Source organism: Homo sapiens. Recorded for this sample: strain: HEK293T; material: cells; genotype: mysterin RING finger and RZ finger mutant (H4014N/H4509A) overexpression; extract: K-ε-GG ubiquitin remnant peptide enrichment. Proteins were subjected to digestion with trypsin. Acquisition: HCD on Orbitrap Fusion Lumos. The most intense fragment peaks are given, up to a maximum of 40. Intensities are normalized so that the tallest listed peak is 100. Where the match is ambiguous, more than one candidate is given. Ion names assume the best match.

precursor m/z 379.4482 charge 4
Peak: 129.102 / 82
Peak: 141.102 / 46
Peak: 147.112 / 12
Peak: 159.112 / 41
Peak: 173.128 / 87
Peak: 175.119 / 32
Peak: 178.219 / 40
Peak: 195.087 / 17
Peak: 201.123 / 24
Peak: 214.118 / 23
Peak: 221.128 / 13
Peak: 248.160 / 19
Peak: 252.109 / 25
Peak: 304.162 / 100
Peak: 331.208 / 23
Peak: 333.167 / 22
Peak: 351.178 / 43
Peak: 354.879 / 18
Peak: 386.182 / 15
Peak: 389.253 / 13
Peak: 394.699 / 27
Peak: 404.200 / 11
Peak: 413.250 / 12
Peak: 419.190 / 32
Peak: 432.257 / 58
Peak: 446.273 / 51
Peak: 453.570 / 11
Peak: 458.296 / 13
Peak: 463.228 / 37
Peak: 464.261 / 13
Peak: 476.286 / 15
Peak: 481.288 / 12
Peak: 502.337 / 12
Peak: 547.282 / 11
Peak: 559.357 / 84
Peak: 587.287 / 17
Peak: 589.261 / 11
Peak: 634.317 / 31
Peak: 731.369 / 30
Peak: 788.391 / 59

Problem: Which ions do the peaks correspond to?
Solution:
m/z 175.119: y1
m/z 304.162: y2
m/z 419.190: y3
m/z 547.282: y4
m/z 634.317: y5
m/z 731.369: y6
m/z 788.391: y7
m/z 394.699: y7^2
m/z 463.228: y8^2
m/z 587.287: y10^2
m/z 386.182: y7-NH3^2

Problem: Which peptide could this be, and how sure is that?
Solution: VK(+114.04)TFHGPSKDER
Estimated probability: 99%

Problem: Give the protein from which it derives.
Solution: DNA excision repair protein ERCC-6-like (ERCC6L, Q2NKX8), residues 173 to 184.